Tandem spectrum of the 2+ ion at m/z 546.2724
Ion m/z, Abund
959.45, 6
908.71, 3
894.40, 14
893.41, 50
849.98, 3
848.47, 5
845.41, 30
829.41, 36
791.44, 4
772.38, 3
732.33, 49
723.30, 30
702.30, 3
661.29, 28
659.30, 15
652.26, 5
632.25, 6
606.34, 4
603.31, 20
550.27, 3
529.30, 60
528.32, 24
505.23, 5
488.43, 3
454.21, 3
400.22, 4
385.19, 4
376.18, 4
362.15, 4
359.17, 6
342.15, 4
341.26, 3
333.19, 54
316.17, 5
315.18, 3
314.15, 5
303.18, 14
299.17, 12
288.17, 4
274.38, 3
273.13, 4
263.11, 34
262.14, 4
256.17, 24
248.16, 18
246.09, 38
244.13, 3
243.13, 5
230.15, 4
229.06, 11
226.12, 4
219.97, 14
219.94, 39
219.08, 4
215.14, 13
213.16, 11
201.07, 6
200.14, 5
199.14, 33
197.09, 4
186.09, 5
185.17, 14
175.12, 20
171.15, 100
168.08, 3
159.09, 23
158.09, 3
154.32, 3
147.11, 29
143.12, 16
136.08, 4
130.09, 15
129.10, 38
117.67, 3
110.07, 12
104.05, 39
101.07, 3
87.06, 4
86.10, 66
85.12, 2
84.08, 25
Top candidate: VVGIAM[Oxidation]ENDK [99%]
Modified residues: oxidation on M6
Precursor error: -2.4 ppm
Bond coverage: 8 of 9
Protein match: Spectrin beta chain (beta-Spec, Q00963)
Location: 289-298
Taxon: Drosophila melanogaster
Measured neutral mass: 1090.530 Da
Matched peaks:
ion	m/z
imm(K-NH3)	84.08
imm(L/I)	86.10
imm(N)	87.06
imm(M)	104.05
y1-H2O	129.10
y1-NH3	130.09
y1	147.11
a2	171.15
b2	199.14
y2-H2O	244.13
b3	256.17
y2	262.14
y6^2	362.15
y3	376.18
y4	505.23
y5	652.26
y6-CH4SO	659.30
y6	723.30
y7-CH4SO	772.38
y8-CH4SO	829.41
y8	893.41

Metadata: The sample comes from Drosophila melanogaster. The sample: material: flight muscle. Cleaved with trypsin. Fragmentation: HCD; instrument: Q Exactive HF.